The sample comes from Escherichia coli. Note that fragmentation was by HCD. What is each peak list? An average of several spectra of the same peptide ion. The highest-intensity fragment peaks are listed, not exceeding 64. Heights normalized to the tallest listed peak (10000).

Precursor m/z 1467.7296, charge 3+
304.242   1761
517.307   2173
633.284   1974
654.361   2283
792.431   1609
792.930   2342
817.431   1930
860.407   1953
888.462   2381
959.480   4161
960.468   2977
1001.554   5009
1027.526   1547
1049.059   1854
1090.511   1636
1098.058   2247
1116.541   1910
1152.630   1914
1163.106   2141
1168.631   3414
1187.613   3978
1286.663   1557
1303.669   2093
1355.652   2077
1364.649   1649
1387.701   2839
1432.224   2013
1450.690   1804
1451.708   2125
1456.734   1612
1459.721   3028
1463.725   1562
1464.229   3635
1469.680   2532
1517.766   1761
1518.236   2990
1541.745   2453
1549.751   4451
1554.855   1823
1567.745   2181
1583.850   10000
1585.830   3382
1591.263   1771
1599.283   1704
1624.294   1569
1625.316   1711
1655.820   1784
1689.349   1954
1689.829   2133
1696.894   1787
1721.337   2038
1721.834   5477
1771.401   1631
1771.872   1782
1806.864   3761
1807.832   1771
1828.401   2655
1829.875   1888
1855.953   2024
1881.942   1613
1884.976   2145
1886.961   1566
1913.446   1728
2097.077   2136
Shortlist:
#1 LFADEGLN(+0.98)VMLVGDSLGM(+15.99)TVQGHDSTLPVTVADIAYHTAAVR (probable, 90%)
PTMs: deamidation on N8 and oxidation on M18
Molecular formula: C192H306N50O64S2
Calculated mass: 4400.1668 Da
Intensity explained: 51%
Backbone bonds with an ion: 20 of 41
Protein's organism: Escherichia coli
Stretches of unproven order: L1-E5, N8-V9, G13-D14, S15-D24, S25-T26, P28-V29, T38-R42
Peak labels:
ion	m/z
y5	517.307
y6 +H	654.361
y7 +Y	817.431
y8 +A	888.462
y9 +I	1001.554
y10 +D	1116.541
y11 +A	1187.613
y12 +V	1286.663
y13 +T	1387.701
y15 +PV	1583.850
y15²⁺	792.431
y16 +L	1696.894
y18 +ST	1884.976
y28²⁺	1463.725
y30²⁺ +GD	1549.751
y31²⁺ +V	1599.283
y32²⁺ +L	1655.820
y33²⁺ +M	1721.337
y35²⁺ +N(+0.98)V	1828.401
y37²⁺ +GL	1913.446
b6	633.284
b9 +LN(+0.98)V	960.468
b12 +MLV	1303.669
y30-CH4SO²⁺	1517.766
y33-CH4SO²⁺	1689.349
y15²⁺ isotope	792.930
y28²⁺ isotope	1464.229
y33-CH4SO²⁺ isotope	1689.829
y33²⁺ isotope	1721.834